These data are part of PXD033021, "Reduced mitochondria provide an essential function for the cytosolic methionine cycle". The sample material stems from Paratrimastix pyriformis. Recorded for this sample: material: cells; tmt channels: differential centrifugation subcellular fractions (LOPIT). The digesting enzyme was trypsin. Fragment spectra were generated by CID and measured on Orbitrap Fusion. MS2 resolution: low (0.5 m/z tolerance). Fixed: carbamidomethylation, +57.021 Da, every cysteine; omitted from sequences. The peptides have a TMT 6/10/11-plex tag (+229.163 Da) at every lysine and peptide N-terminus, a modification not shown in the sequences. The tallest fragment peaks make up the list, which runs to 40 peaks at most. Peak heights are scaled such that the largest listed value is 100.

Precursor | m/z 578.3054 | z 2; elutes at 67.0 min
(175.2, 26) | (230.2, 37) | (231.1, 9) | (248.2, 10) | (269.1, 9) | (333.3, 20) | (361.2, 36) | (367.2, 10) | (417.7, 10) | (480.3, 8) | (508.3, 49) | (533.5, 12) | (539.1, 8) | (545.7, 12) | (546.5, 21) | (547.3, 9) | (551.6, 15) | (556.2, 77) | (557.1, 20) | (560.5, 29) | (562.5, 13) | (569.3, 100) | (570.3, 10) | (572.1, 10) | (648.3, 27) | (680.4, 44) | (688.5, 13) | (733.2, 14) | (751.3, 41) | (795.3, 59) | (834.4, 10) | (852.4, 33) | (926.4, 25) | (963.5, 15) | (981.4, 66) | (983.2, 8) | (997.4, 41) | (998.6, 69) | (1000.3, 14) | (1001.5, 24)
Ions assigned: 175.2 is y1 +R, 648.3 is y6, 795.3 is y7 +F, 361.2 is b1 +M, 508.3 is b2 +F, 680.4 is b4 +AT, 751.3 is b5 +A, 852.4 is b6 +T, 981.4 is b7 +E, 834.4 is b6-H2O, 963.5 is b7-H2O, 333.3 is a1, 480.3 is a2, 569.3 is precursor-H2O^2
Call: MFATATER
P(correct): 99%
Modified residues: only the fixed ones
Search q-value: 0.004
Neutral mass: 1154.596 Da
Cleavage: one end was not made by the enzyme
Stretches of unproven order: A3-T4